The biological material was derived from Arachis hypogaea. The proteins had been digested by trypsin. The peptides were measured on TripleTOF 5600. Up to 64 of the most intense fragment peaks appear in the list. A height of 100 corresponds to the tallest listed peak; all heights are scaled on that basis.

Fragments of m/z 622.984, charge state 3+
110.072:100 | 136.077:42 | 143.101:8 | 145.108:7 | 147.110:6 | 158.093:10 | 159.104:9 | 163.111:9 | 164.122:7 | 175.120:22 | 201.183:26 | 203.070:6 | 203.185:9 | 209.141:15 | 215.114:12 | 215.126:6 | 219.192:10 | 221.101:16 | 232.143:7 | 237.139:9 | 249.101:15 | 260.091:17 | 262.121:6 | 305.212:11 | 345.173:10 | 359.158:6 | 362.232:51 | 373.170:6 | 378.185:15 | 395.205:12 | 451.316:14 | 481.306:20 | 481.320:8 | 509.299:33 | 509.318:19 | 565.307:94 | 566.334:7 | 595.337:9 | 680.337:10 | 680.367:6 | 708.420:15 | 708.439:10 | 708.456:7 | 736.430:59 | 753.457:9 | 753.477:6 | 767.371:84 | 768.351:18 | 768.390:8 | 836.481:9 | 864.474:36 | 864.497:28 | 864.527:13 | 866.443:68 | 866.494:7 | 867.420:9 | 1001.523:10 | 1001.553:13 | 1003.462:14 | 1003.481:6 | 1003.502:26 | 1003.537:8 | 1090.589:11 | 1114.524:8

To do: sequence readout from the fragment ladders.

The neutral mass of the precursor (m/z 622.984, 3+) is 1865.930 Da.

y series (read from the C-terminus; start 19.018, water plus a proton):
y1 175.120: +156.102 = R
y2 232.143: +57.023 = G
y3 395.205: +163.062 = Y
y5 565.307: +170.102 = possibly A + V, or G + L/I (order not shown)
y6 680.337: +115.030 = D
y7 767.371: +87.034 = S
y8 866.443: +99.072 = V
y9 1003.502: +137.059 = H
How far from the last y ion to MH+? 863.44 = residues not identified by this step

b series, N-terminal end first, starting from the mass of a proton (1.007):
b1 362.232: +361.225 = G with the terminal +304.21
b2 509.299: +147.067 = F
b4 736.430: +227.131 = possibly A + R, or L/I + N, or Q + V (order not shown)
b5 864.497: +128.067 = Q
b6 1001.553: +137.056 = H

Result: [iTRAQ8plex]-GF<227.131>QHVSD<170.102>YGR, incomplete where a mass is shown.

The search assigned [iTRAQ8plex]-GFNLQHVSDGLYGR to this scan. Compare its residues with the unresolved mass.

Gap 227.131 -> NL (227.127)
Gap 170.102 -> GL (170.106)
Whole peptide: calculated 1865.969 Da, measured 1865.930.

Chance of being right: 99%
Explained peaks: 110.072 imm(H), 136.077 imm(Y), 158.093 y1-17, 175.120 y1, 215.114 y2-17, 232.143 y2, 260.091 int SDG, 262.121 int FN, 305.212 intact tag, 359.158 int VSDG, 362.232 b1, 373.170 int SDGL, 395.205 y3, 481.306 a2, 509.299 b2, 565.307 y5, 680.337 y6, 708.439 a4, 736.430 b4, 767.371 y7, 864.497 b5, 866.443 y8, 1001.553 b6, 1003.502 y9, 1114.524 y10-17